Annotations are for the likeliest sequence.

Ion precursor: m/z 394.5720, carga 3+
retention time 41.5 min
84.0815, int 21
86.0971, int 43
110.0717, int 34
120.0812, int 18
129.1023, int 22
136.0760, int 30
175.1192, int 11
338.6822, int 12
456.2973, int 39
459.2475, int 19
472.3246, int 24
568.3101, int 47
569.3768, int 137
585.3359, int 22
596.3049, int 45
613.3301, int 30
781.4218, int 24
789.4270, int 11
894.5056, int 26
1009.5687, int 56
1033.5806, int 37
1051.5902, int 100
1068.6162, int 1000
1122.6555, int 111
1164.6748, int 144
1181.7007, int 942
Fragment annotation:
m/z 86.10: imm. L/I
m/z 110.07: imm. H
m/z 136.08: imm. Y
m/z 459.25: b3-NH3
m/z 472.32: y4
m/z 569.38: y5
m/z 585.34: a4
m/z 596.30: b4-NH3
m/z 613.33: b4
m/z 781.42: b6
m/z 894.51: b7
m/z 1033.58: b8-NH3
m/z 1181.70: precursor
ID: RRYHPALRL
Probability correct: 90%
Calculated monoisotopic mass: 1180.6941 Da
Error: +0.0 ppm
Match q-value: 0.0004
Source protein: Chondroitin sulfate synthase 2 (CHPF, Q8IZ52)
Species: Homo sapiens
Residues whose order the peaks leave open: R1-H4, R8-L9

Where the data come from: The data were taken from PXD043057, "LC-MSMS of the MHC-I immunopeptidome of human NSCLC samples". The analysed material came from Homo sapiens. Sample details: material: lung tumor tissue; clinical group: non-small cell lung carcinoma; extract: MHC class I immunoprecipitation (W6/32), eluted peptides. Measurement was carried out with no protease digestion. Instrument for these spectra: orbitrap.